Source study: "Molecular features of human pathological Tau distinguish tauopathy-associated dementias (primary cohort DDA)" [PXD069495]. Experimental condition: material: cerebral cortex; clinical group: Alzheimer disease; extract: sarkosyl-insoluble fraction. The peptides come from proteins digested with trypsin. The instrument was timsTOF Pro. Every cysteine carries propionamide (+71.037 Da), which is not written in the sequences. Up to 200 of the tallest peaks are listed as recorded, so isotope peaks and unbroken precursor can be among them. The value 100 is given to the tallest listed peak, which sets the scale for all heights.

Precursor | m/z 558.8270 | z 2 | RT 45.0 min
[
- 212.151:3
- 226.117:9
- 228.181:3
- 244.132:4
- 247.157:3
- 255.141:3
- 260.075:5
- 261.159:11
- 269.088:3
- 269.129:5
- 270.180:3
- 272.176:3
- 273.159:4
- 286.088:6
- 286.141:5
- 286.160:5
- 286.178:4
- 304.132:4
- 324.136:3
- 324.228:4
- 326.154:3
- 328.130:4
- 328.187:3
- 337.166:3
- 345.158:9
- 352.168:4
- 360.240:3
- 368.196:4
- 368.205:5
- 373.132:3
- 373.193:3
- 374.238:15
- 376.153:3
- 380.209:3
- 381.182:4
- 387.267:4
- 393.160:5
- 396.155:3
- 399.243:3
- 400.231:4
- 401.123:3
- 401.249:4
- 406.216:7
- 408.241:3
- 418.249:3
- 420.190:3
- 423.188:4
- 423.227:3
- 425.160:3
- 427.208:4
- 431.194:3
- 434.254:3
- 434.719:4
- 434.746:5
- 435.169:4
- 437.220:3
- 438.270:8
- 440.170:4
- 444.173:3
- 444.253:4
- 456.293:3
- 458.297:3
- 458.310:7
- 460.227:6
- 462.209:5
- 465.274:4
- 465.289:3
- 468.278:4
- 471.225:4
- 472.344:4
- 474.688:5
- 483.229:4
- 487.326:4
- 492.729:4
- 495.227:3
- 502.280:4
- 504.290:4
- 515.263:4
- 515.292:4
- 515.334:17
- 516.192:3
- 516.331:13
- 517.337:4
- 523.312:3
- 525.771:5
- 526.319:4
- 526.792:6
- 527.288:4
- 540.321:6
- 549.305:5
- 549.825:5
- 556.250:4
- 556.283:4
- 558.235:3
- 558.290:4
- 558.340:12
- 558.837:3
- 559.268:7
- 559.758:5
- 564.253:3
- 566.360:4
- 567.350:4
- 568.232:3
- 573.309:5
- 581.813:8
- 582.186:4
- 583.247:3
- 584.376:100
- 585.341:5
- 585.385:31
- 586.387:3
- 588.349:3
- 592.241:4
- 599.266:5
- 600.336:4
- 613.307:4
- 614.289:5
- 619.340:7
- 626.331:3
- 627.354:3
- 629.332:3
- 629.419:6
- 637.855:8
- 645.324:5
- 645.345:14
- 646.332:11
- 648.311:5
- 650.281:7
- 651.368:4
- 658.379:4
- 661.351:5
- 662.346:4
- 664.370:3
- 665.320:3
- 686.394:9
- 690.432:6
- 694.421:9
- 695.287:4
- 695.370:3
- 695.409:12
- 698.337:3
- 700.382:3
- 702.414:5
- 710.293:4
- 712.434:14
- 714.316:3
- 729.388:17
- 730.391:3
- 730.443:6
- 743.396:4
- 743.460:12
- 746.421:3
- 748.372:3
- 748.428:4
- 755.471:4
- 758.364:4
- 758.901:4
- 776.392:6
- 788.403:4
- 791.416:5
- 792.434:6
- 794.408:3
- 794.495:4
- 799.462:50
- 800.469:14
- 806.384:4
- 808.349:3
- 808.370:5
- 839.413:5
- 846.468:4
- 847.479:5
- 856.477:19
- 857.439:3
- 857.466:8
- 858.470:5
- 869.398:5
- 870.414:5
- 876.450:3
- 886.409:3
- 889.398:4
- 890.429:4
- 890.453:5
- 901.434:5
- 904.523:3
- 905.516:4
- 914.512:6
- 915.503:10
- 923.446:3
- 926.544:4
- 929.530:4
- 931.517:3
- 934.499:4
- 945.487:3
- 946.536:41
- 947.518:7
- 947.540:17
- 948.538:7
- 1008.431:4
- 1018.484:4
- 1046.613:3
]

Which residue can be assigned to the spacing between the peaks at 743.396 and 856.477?
The two peaks differ by 113.081; this matches leucine or isoleucine (L/I), residue mass 113.084.

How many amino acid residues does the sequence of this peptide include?
10 residues in total.

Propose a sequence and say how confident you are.
AVFSQPIINK, 0.99

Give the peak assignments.
244.132 y2-NH3
261.159 y2
324.228 internal PII
374.238 y3
400.231 y7++
438.270 internal PIIN
487.326 y4
515.263 b5-H2O
523.312 y9++
549.825 precursor-H2O++
567.350 y5-NH3
584.376 y5
585.385 y5 iso1
586.387 y5 iso2
613.307 b6-NH3
695.409 y6-NH3
712.434 y6
743.396 b7
799.462 y7
800.469 y7 iso1
856.477 b8
946.536 y8
947.540 y8 iso1
948.538 y8 iso2

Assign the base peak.
That's y5 at m/z 584.376, in other words the last 5 residues (PIINK), charge 1+.